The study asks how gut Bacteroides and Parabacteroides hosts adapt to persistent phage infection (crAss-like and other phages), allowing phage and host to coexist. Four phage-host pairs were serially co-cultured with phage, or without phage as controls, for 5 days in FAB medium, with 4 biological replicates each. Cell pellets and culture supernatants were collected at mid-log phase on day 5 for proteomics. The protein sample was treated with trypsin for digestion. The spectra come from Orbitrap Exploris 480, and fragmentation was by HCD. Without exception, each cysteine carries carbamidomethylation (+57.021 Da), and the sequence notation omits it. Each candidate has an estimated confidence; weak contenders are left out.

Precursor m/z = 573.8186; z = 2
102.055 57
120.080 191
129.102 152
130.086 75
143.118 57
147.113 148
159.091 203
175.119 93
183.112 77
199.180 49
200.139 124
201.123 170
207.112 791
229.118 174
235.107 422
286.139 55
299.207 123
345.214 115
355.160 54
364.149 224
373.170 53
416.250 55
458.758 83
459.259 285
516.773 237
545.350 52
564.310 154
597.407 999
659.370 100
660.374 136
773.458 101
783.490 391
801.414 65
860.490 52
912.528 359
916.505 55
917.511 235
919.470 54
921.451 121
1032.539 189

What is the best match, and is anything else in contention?
SFEWPVIIR 0.99

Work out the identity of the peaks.
175.119: y1, 597.407: y5, 299.207: y5 2+, 783.490: y6, 912.528: y7, 235.107: b2, 364.149: b3, 207.112: a2, 102.055: E immonium, 120.080: F immonium, 159.091: W immonium

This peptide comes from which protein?
GMP synthase (glutamine-hydrolyzing) (DW712_23955, A0A414KX79, Bacteroides intestinalis), residues 375 to 383 (shared; other genes: 4).

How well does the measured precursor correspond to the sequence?
Using the theoretical m/z of 573.8189, one obtains an error of -0.6 ppm.

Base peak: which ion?
Ion: y5. m/z: 597.407. Corresponds to the last 5 residues (PVIIR), charge 1+.

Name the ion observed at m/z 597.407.
It is y5 at m/z 597.407: the last 5 residues (PVIIR), charge 1+.